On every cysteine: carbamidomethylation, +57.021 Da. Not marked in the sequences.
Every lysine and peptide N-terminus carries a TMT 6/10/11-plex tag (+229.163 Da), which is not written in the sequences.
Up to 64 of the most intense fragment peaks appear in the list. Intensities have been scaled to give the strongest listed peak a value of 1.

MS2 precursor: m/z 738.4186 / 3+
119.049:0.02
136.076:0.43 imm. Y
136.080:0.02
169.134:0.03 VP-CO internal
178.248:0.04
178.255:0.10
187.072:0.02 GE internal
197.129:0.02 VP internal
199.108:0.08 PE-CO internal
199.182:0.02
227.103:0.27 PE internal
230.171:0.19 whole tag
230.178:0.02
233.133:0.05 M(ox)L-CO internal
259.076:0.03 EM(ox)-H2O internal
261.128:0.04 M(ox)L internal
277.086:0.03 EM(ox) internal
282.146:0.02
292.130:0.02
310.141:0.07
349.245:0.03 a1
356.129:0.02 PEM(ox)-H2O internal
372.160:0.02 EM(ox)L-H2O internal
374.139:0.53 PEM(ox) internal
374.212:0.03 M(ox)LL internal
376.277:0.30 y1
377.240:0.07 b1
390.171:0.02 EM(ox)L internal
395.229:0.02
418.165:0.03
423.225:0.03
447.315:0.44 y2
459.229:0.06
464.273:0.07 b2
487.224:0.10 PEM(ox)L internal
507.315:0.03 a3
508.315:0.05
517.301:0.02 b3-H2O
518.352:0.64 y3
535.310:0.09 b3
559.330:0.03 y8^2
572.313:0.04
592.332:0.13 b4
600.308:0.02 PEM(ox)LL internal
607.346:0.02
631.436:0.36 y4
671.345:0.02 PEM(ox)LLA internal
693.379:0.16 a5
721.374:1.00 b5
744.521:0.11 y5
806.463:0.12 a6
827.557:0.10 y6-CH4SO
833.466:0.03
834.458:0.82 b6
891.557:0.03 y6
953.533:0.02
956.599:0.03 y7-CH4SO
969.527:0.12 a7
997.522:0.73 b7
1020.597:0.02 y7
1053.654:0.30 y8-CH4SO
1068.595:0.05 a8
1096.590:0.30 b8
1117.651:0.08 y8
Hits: {"FSAGEIYVPEM(ox)LLAAK": 0.99}
Calculated mass: 2212.2219 Da | Mass error: +5.4 ppm | Explained intensity: 93% | Bond coverage: 15 of 15 | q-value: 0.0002 | Protein match: Cobalamin B12-binding domain protein (Dhaf_1107, B8FZU3) | Protein positions: 51-66 | Neutral mass: 2212.234 Da

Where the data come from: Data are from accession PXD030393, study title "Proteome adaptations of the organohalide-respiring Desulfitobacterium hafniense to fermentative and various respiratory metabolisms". The sample was obtained from Desulfitobacterium hafniense DCB-2. Cell pellets sonicated, SDS-solubilised, FASP digestion with Lys-C/trypsin, TMT10plex labelling, pooled, OFF-Gel fractionation into 12 fractions; nano RP C18 LC on Orbitrap Fusion Lumos, top-speed DDA with HCD. Experimental condition: strain: DCB-2; material: cells; extract: OFF-Gel peptide fraction; fraction: 02. Proteins were proteolysed with trypsin. Fragmentation was carried out by HCD, with Orbitrap Fusion Lumos as the instrument.